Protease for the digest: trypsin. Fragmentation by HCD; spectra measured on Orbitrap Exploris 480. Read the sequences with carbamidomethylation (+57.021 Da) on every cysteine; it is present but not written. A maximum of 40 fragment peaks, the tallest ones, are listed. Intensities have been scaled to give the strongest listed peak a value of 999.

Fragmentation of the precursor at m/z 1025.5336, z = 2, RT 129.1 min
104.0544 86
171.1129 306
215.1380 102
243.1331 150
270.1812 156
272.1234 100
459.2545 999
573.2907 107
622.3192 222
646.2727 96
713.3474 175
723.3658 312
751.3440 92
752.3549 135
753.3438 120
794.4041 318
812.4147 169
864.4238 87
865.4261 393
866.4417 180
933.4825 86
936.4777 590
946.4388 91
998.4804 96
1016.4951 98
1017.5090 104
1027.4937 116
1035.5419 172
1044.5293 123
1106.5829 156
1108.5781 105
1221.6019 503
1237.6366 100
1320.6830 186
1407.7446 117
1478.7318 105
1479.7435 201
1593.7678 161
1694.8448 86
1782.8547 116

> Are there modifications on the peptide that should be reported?
None.

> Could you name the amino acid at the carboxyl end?
K, lysine.

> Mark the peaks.
459.25 → y5
936.48 → y10
1221.60 → y13
794.40 → y8
723.37 → y7
171.11 → b2
622.32 → y6
1320.68 → y14
713.35 → b8-NH3
1035.54 → y11
812.41 → b9-NH3
270.18 → b3
1106.58 → y12
1478.73 → y16
998.48 → b11-NH3

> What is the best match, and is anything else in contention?
VAVSTNGTVDAVAAATYPASGK [good]